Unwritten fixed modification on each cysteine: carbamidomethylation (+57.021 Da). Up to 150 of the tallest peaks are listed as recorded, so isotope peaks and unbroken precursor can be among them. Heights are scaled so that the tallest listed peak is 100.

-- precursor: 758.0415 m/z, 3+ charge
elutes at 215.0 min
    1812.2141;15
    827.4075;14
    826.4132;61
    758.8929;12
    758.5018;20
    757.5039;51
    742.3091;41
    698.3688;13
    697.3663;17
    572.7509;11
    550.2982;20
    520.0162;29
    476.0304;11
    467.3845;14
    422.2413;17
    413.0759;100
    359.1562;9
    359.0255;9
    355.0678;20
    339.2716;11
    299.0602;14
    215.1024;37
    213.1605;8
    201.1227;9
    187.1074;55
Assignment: DVFTGIGAEVTEQVEFGAFQK - 90%
Mods: none
Calculated monoisotopic mass: 2271.1059 Da
Mass error: -1.4 ppm
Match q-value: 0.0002
Peaks accounted for: 422.2413 y3, 550.2982 y5, 697.3663 y6, 826.4132 y7, 215.1024 b2, 187.1074 a2, 201.1227 VT internal, 359.1562 TEQ internal, 698.3688 y6 isotope

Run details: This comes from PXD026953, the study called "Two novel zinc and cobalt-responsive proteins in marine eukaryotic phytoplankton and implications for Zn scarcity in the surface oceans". Sample details: organism: Thalassiosira pseudonana; strain: CCMP1335; material: whole cells; treatment: zinc added (no cobalt); time: log phase; medium: EDTA-buffered trace metal seawater medium. Enzyme: trypsin. The mass spectrometer was Q Exactive.